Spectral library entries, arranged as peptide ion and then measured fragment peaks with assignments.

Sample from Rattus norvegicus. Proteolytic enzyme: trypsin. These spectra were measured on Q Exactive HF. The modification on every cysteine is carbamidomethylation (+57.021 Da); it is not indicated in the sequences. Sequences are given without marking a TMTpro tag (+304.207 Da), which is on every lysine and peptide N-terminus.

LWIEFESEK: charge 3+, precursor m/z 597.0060
110.0711 2
120.0807 100 immonium F
141.1022 3
154.0498 1
159.0916 6 immonium W
169.0970 4
171.0764 4
181.0606 2
186.0913 2
187.0864 2
189.0869 6 internal-ES-CO
199.0712 6 internal-ES-H2O
217.0818 5 internal-ES
230.1701 6
231.1127 7
233.1803 2
243.1338 4 internal-IE
249.1232 15 internal-EF-CO
259.1077 5 internal-EF-H2O
262.1183 1
277.1181 13 internal-EF
305.2142 9 tag ion
316.1654 1
345.2368 2
346.1395 4 internal-FES-H2O
364.1499 2 internal-FES
371.7066 2
380.7113 1
388.2877 5
390.3033 6 a1
417.2952 3
418.2982 42 b1
423.7552 2
430.2088 1
450.3167 3
451.3196 55 y1
475.3199 2
487.3196 1
560.3845 2
562.3516 12 y2-H2O
576.3824 8 a2
579.3593 1
580.3622 23 y2
588.4039 3
603.3741 5
604.3774 94 b2
622.3843 3
644.4426 2
649.3831 5 y3-H2O
666.3926 3
667.3942 59 y3
689.4664 6 a3
693.4202 3
716.4592 3
717.4614 57 b3
760.4161 1
778.4262 8 y4-H2O
795.4352 1
796.4366 18 y4
818.5086 7 a4
845.5023 5
846.5037 100 b4
925.4934 1 y5-H2O
943.5052 8 y5
965.5776 3 a5
993.5718 8 b5
1031.5548 2
1054.5378 1 y6-H2O
1072.5468 1 y6
1122.6174 2 b6
1146.5819 2
1191.6364 1 b7-H2O
1358.7317 1
Reliability: 0.99

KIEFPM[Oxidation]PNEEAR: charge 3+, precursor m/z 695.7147
110.0712 4
120.0807 1 immonium F
158.0923 1 y1-NH3
175.1188 7 y1
212.1028 1
230.1700 6
232.1767 1
233.1801 3
246.1559 10 y2
305.2144 3 tag ion
323.2248 3
341.1454 2
375.1985 3 y3
388.2882 2
429.2090 1
451.3198 3
468.2777 2
470.1879 2
533.3257 1
577.3809 3
583.3981 2
601.2582 1 y5-NH3
672.2943 3
690.4621 1
698.3099 2 y6-NH3
709.5212 2 a1
713.3217 9
715.3370 14 y6
737.5161 7 b1
798.3784 2 y7-CH4SO
819.5074 3
822.6052 3 a2
823.5232 2
825.5252 2
850.6005 4 b2
867.3972 2
878.3994 1
895.4255 20 y8-CH4SO
938.5884 2
944.5985 2
951.6475 3 a3
959.4245 6 y8
966.5762 2
971.5920 1
972.5941 2
979.6428 17 b3
1042.4950 12 y9-CH4SO
1098.7162 17 a4
1106.4941 2 y9
1125.7074 2
1126.7114 15 b4
1151.6833 2
1171.5374 7 y10-CH4SO
1195.7700 2 a5
1223.7650 3 b5
1229.7157 4
1234.7336 6
1235.5400 1 y10
1278.8057 1
1284.6221 8 y11-CH4SO
1306.8024 7 b6-CH4SO
1348.6206 2 y11
1370.7994 6 b6
1517.8944 2 b8-CH4SO
1618.8413 2
1628.8229 1
1635.8420 2
1682.8351 2
1691.8724 1
1694.8756 1
1700.8569 11
1708.8900 12
1712.8936 7
1716.9240 3
1729.8564 3
1734.8752 2
1740.8917 2
1764.8555 2
1771.8821 2
1773.9469 2
1775.9806 3 b10-CH4SO
1788.9626 2
1791.9680 6
1839.9722 1 b10
1842.9729 4
1847.9875 7
1855.9666 2
1860.9948 45
1866.0103 100
1890.9965 8
1896.0060 2
1909.9766 9
1924.9926 15
1929.0060 23
1950.0939 3
2004.1141 2
2021.1309 78
2067.1187 1
2070.1072 3
2085.1294 25 precursor
Reliability: 0.99

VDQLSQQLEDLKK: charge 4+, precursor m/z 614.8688
110.0712 8
120.0808 32
136.0757 6
146.0924 3
158.0924 6
173.1283 3
178.0498 3
186.0873 4
197.1284 3
213.0869 3
216.0979 11 internal-SQ
230.1702 8
233.1803 3
239.1138 3
240.0979 5
244.0928 2 internal-DQ
257.1245 4 internal-QQ
283.1120 3
298.1186 5
305.2145 10 tag ion
311.1057 4
316.1293 6
323.2253 3
327.1299 5
344.1564 4 internal-SQQ
368.1273 3
371.1561 3
376.2887 3 a1
388.2880 8
404.2829 16 b1
415.2404 5
430.1723 5
439.2003 5
440.2830 3
451.3200 31 y1
467.1952 11
516.2809 3
520.3118 3
536.3362 13
538.3519 8
580.2806 11
619.3740 7 a3
637.3837 2
646.3661 5
647.3685 100 b3
651.4371 3
703.3853 7
728.5029 3
760.4528 43 b4
770.5090 2
790.4634 3 internal-EDLK
811.4316 2
829.4738 14 b5-H2O
836.5705 4
841.5871 4
847.4843 26 b5
873.4901 10
883.6219 18 y2
951.5977 4
954.6063 4
956.6136 4
957.5311 7 b6-H2O
975.5432 10 b6
986.5753 6
996.7063 21 y3
1057.6115 14
1065.6425 3
1079.6379 9
1085.5818 3 b7-H2O
1085.6578 17
1103.6053 11 b7
1111.7332 31 y4
1156.6794 7
1192.7228 8
1197.7386 16
1216.6843 2 b8
1222.7660 7 y5-H2O
1240.7758 59 y5
1303.7611 6
1307.7720 7
1320.7815 2
1324.7958 5
1342.7511 7
1353.8602 47 y6
1368.7583 4
1431.8162 3
1435.8303 3
1462.9044 11
1464.8951 14 y7-NH3
1479.8080 5
1481.9186 18 y7
1555.9149 30
1574.9296 6
1591.9525 9
1591.9673 3 y8-H2O
1609.9792 6 y8
1629.8455 3
1643.9603 3
1678.9930 3 y9-H2O
1697.0078 7 y9
Reliability: 0.99

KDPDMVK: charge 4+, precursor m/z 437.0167
110.0712 4
158.0998 1
203.1212 2
213.0869 5 internal-DP
230.1701 4
232.1767 1
233.1803 2
275.6974 1 y2++
305.2144 5 tag ion
323.2249 2
388.2880 2
390.7827 1
426.2740 7
440.2827 2
450.3167 5
451.3197 59 y1
475.3015 1 b3++
549.3860 1
550.3882 15 y2
681.4290 2 y3
691.4082 1
692.4074 4
695.4186 4
697.4241 4
737.5159 5 b1
835.4571 1
852.5429 38 b2
903.4863 4
904.4869 12
907.4976 9
909.5029 10
966.6203 1
992.6387 2
1010.5437 1
1035.5275 3
1040.5431 3
1064.6227 100 b4
1089.6544 15
1167.6683 6 a5
1195.6632 15 b5
Reliability: 0.99